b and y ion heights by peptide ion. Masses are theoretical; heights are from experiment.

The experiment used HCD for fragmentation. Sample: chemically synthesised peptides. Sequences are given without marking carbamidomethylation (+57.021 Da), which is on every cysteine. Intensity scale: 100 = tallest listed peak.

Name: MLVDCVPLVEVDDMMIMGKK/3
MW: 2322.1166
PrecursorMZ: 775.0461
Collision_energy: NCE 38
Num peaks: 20
147.113 30 y(1)
232.138 4 y(4)^2
245.132 100 b(2)
275.208 5 y(2)
332.229 22 y(3)
344.200 6 b(3)
459.227 5 b(4)
463.270 36 y(4)
576.354 21 y(5)
619.258 14 b(5)
707.394 18 y(6)
718.326 15 b(6)
803.406 15 y(14)^2
838.435 23 y(7)
953.462 20 y(8)
1068.489 33 y(9)
1167.557 18 y(10)
1296.600 26 y(11)
1395.668 21 y(12)
1605.805 15 y(14)

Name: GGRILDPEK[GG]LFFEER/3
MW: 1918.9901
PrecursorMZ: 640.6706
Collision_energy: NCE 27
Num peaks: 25
175.119 6 y(1)
271.151 1 b(3)
304.162 11 y(2)
355.203 3 b(7)^2
364.174 1 y(5)^2
384.235 1 b(4)
419.725 1 b(8)^2
433.204 9 y(3)
497.319 11 b(5)
540.793 18 b(9)^2
541.785 12 y(7)^2
580.273 28 y(4)
597.336 11 b(10)^2
612.346 100 b(6)
654.833 74 y(9)^2
670.870 5 b(11)^2
709.399 2 b(7)
727.341 59 y(5)
838.442 20 b(8)
840.425 44 y(6)
873.446 2 b(14)^2
903.481 3 y(13)^2
1080.580 4 b(9)
1082.563 9 y(7)
1211.605 2 y(8)

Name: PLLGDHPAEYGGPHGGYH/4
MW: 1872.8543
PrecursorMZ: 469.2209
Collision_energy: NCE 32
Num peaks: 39
156.077 100 y(1)
211.144 55 b(2)
285.625 10 y(5)^2
317.171 10 b(6)^2
319.140 8 y(2)
324.228 5 b(3)
334.151 21 y(6)^2
362.662 15 y(7)^2
365.698 2 b(7)^2
376.162 7 y(3)
381.250 3 b(4)
391.172 20 y(8)^2
401.216 3 b(8)^2
414.516 49 y(12)^3
433.183 57 y(4)
460.202 21 y(13)^3
465.738 5 b(9)^2
472.704 38 y(9)^2
496.277 26 b(5)
517.552 35 y(15)^3
519.248 4 b(16)^3
537.225 15 y(10)^2
555.246 96 y(16)^3
570.242 28 y(5)
572.744 38 y(11)^2
592.941 45 y(17)^3
621.270 95 y(12)^2
633.336 20 b(6)
667.295 16 y(6)
689.800 9 y(13)^2
721.347 4 b(14)^2
724.316 16 y(7)
775.824 19 y(15)^2
781.338 40 y(8)
832.366 10 y(16)^2
944.401 25 y(9)
1073.443 11 y(10)
1144.481 9 y(11)
1241.533 13 y(12)

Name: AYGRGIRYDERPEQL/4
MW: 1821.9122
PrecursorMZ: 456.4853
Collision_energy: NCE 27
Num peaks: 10
132.102 10 y(1)
235.108 2 b(2)
446.562 14 b(11)^3
478.913 3 b(12)^3
521.927 64 b(13)^3
526.767 9 b(9)^2
530.278 83 y(13)^3
564.613 80 b(14)^3
584.632 100 y(14)^3
771.400 2 y(6)

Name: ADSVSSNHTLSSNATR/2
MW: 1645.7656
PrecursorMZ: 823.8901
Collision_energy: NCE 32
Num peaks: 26
175.119 36 y(1)
187.071 21 b(2)
274.103 53 b(3)
276.167 10 y(2)
347.204 12 y(3)
373.172 12 b(4)
460.204 8 b(5)
461.247 9 y(4)
493.754 13 y(9)^2
548.279 22 y(5)
550.776 14 y(10)^2
594.292 17 y(11)^2
635.311 67 y(6)
637.808 53 y(12)^2
687.342 14 y(13)^2
730.858 83 y(14)^2
748.395 59 y(7)
798.338 24 b(8)
849.442 100 y(8)
899.385 14 b(9)
986.501 52 y(9)
1012.469 9 b(10)
1100.544 26 y(10)
1186.533 8 b(12)
1187.576 31 y(11)
1274.608 58 y(12)

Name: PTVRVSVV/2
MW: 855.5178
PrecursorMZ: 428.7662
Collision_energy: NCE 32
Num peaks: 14
118.086 25 y(1)
199.108 9 b(2)
217.155 4 y(2)
227.642 6 b(4)^2
277.176 4 b(5)^2
320.692 35 b(6)^2
370.227 5 b(7)^2
454.277 6 b(4)
553.346 5 b(5)
559.356 9 y(5)
640.378 48 b(6)
658.425 44 y(6)
739.446 25 b(7)
759.472 100 y(7)

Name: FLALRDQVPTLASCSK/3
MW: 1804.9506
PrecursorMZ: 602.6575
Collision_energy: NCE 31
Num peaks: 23
147.113 19 y(1)
234.145 12 y(2)
261.160 27 b(2)
332.197 5 b(3)
394.175 13 y(3)
422.737 8 b(7)^2
432.218 54 y(8)^2
481.208 32 y(4)
552.245 42 y(5)
665.329 41 y(6)
681.346 4 y(12)^2
716.409 8 b(6)
737.888 11 y(13)^2
766.376 35 y(7)
773.406 100 y(14)^2
829.948 19 y(15)^2
830.430 20 b(15)^2
844.468 63 b(7)
863.429 96 y(8)
943.536 51 b(8)
962.498 4 y(9)
1090.556 2 y(10)
1141.636 3 b(10)

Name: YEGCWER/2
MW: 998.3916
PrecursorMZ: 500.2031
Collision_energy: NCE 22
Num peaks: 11
175.119 4 y(1)
293.113 43 b(2)
304.162 3 y(2)
350.135 3 b(3)
354.150 1 y(5)^2
418.671 1 y(6)^2
490.241 7 y(3)
510.165 2 b(4)
650.271 4 y(4)
707.293 100 y(5)
836.336 17 y(6)

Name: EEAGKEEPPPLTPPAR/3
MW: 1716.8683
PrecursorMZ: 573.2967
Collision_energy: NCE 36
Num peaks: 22
175.119 11 y(1)
220.634 13 y(4)^2
259.092 17 b(2)
343.209 18 y(3)
376.227 5 y(7)^2
424.753 22 y(8)^2
435.696 2 b(8)^2
440.262 76 y(4)
473.279 8 y(9)^2
484.222 10 b(9)^2
515.246 9 b(5)
532.748 1 b(10)^2
541.309 41 y(5)
644.289 2 b(6)
654.393 31 y(6)
751.446 100 y(7)
773.331 8 b(7)
848.499 19 y(8)
870.384 10 b(8)
945.552 15 y(9)
1074.594 2 y(10)
1203.637 2 y(11)

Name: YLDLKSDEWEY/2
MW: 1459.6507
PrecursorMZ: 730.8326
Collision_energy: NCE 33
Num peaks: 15
182.081 100 y(1)
277.155 47 b(2)
311.124 8 y(2)
392.182 85 b(3)
505.266 15 b(4)
575.774 6 b(9)^2
633.361 7 b(5)
640.296 6 b(10)^2
835.420 20 b(7)
956.400 20 y(7)
964.462 66 b(8)
1069.484 10 y(8)
1150.542 33 b(9)
1184.511 29 y(9)
1279.584 9 b(10)